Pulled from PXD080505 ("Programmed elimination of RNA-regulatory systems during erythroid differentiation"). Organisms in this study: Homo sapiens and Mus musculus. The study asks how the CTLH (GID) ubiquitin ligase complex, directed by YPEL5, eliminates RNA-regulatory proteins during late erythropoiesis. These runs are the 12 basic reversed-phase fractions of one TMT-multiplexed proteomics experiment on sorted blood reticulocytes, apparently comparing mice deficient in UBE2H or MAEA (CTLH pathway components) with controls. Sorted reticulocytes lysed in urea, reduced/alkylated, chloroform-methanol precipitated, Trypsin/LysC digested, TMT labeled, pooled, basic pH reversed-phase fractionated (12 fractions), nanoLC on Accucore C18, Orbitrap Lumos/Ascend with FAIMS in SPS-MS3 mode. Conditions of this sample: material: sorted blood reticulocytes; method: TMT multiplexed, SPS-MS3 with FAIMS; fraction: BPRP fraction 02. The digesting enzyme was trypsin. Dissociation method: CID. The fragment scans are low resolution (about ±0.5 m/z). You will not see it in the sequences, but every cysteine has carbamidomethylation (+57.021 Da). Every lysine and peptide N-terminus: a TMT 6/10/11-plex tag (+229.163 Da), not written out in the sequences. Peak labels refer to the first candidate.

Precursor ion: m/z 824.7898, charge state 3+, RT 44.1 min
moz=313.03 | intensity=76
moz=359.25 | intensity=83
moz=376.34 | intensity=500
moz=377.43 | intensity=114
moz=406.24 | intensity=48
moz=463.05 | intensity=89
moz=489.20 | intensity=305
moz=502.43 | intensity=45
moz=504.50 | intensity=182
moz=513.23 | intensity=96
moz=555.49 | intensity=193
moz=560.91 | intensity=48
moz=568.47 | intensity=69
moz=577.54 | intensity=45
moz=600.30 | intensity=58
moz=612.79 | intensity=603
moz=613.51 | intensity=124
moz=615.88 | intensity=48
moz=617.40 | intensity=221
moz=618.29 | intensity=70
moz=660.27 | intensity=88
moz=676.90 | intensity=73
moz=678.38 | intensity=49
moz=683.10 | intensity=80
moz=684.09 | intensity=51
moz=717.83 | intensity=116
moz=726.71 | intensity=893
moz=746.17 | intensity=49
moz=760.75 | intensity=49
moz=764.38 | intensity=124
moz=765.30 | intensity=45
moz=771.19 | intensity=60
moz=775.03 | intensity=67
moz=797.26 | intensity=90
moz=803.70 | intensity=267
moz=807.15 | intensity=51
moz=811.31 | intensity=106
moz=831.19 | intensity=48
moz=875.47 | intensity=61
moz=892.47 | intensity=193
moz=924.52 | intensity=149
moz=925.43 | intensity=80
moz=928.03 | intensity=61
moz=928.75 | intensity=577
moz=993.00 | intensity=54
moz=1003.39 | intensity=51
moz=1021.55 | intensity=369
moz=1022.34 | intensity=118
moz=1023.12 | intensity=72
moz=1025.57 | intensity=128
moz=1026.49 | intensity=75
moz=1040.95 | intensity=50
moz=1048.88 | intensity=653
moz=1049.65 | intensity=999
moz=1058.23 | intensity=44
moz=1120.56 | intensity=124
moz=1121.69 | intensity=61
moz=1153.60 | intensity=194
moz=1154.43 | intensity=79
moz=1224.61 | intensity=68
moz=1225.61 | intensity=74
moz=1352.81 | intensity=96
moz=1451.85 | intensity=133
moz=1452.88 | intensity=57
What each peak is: 376.34 y1 +K; 489.20 y2 +L; 617.40 y3 +Q; 764.38 y4 +M(+15.99); 892.47 y5 +Q; 1021.55 y6 +E; 1120.56 y7 +V; 560.91 y7++; 660.27 y9++ +AQ; 775.03 y11++ +TQ; 555.49 b3 +EPV; 811.31 b5 +QQ; 924.52 b6 +L; 463.05 b6++; 1025.57 b7 +T; 1153.60 b8 +Q; 577.54 b8++; 1224.61 b9 +A; 612.79 b9++; 1352.81 b10 +Q; 676.90 b10++; 1451.85 b11 +V; 726.71 b11++; 928.75 b14++ +EQM(+15.99); 1048.88 b16++ +QL; 600.30 y3-NH3; 875.47 y5-NH3; 615.88 y8-H2O++; 568.47 b8-H2O++; 359.25 b1 or y1-NH3; 377.43 y1 13C; 618.29 y3 13C; 765.30 y4 13C; 925.43 b6 13C; 1026.49 b7 13C; 1121.69 y7 13C; 1154.43 b8 13C; 1452.88 b11 13C
Candidates: {"EPVQQLTQAQVEQM(+15.99)QLK": 0.99}
Modified residues: oxidation on M14
Molecular formula: C101[13C]8H184N26[15N]2O34S
Calculated monoisotopic mass: 2471.3460 Da
Precursor mass error: +0.7 ppm
Neutral mass: 2471.348 Da
Order taken from the database: E1-V3